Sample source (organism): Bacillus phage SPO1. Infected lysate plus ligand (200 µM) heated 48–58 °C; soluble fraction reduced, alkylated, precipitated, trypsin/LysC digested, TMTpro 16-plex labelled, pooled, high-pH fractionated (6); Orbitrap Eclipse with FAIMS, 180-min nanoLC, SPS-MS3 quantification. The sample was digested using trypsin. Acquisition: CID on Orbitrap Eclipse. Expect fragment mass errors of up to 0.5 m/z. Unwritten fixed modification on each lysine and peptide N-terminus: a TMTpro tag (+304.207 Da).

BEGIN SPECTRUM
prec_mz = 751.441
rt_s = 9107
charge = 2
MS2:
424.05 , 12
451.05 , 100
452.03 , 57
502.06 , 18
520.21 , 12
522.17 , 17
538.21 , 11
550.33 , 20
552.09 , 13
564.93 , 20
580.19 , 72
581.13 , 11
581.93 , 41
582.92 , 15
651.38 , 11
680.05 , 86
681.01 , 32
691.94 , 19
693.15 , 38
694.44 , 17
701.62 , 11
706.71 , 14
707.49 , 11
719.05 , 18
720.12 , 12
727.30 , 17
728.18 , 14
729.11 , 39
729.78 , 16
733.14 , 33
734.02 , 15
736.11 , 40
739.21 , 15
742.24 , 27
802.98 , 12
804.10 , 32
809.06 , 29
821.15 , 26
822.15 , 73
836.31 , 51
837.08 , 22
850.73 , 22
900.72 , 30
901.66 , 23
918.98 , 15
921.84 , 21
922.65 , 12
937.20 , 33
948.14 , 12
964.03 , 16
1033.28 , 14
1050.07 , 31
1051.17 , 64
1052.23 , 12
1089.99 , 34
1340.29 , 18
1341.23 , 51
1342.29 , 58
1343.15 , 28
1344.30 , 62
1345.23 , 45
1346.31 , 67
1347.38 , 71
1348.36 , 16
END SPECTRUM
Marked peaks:
y1 +K: 451.05
y2 +E: 580.19
y3 +L: 693.15
y4 +E: 822.15
y5 +D: 937.20
b2 +FL: 564.93
b3 +D: 680.05
b4 +E: 809.06
b6 +LE: 1051.17
a1: 424.05
b6-H2O or y6-NH3: 1033.28
parent-H2O²⁺: 742.24
y2+i: 581.13
b3+i: 681.01
b6+i: 1052.23
Ranking:
* FLDELEK, probability 95%
Modified residues: only the fixed ones; Calculated monoisotopic mass: 1500.8685 Da; Cleavages seen: 5 of 6; Species: Bacillus phage; Neutral mass: 1500.867 Da; Stretches of unproven order: F1-L2